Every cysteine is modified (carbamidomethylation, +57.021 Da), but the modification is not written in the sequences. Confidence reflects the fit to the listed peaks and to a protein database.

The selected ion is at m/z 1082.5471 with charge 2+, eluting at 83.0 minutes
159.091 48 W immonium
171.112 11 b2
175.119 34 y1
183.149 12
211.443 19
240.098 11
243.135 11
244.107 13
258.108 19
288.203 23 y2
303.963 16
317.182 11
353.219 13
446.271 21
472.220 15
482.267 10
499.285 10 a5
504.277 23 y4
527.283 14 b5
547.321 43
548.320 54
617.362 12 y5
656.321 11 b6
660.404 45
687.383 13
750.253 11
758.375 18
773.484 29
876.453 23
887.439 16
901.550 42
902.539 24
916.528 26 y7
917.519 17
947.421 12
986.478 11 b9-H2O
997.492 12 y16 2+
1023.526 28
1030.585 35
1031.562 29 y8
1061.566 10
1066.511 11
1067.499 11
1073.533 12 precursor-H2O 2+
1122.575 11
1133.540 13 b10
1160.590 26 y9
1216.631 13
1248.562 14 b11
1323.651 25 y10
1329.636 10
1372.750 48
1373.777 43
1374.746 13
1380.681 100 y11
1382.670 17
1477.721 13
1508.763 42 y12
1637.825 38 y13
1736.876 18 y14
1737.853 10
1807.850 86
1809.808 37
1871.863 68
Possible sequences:
  GLEQVEKGYEDWLLSEIR - 0.99
Modified residues: none
Elemental formula: C97H150N24O32
Precursor error: -2.4 ppm
Matched intensity: 36%
Cleavages seen: 13 of 17
Precursor neutral mass: 2163.080 Da
Order taken from the database: G1-L2, E3-Q4, W12-L13, S15-E16

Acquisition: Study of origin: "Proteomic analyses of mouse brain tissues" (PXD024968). The sample is from Mus musculus. Tissue proteins run briefly into an SDS-PAGE gel, single band excised, trypsin digested; label-free shotgun LC-MS/MS on a Q Exactive HF; Mascot search against mouse SwissProt. Protein digestion was performed with trypsin. Precursors were fragmented using HCD; instrument: Q Exactive HF.